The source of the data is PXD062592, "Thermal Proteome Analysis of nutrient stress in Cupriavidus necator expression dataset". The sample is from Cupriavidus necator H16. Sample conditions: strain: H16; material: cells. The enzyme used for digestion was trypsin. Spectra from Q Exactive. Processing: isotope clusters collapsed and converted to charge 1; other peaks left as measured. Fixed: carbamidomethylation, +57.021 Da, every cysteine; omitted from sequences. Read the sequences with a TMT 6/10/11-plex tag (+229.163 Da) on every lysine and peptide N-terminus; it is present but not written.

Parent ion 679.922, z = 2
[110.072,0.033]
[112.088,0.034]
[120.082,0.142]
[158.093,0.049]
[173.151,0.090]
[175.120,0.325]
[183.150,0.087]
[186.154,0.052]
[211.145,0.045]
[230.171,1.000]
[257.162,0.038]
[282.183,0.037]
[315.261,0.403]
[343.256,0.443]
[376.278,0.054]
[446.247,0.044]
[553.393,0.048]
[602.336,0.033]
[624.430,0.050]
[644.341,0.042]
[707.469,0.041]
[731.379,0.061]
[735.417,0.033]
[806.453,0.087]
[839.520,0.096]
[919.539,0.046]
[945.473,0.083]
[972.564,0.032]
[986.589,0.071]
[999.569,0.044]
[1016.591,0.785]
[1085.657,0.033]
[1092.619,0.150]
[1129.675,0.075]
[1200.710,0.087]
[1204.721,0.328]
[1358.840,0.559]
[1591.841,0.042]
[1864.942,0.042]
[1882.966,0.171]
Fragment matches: 230.17 (whole tag), 1016.59 (y9), 1358.84 (precursor), 343.26 (b1), 315.26 (a1), 175.12 (y1), 120.08 (immonium F), 839.52 (b6), 806.45 (y7), 183.15 (int PI-CO), 986.59 (b7), 624.43 (b4), 158.09 (y1-NH3), 553.39 (b3), 919.54 (y8), 211.15 (int PI), 999.57 (y9-NH3), 644.34 (int PIATNF), 707.47 (b5-H2O), 257.16 (y2-NH3), 282.18 (int PIA), 112.09 (immonium R-NH3), 735.42 (y6), 1085.66 (b8)
Peptide matches: {"LPIATNFVVR": "very high, 99%"}
PTMs: only the fixed ones; Elemental formula: C61[13C]4H108N15[15N]O15; Calculated monoisotopic mass: 1357.8285 Da; Bonds covered: 8 of 9; Protein match: Large ribosomal subunit protein uL16 (rplP, Q0K626); Organism: Cupriavidus necator; Order not fixed by the main ion series: T5-N6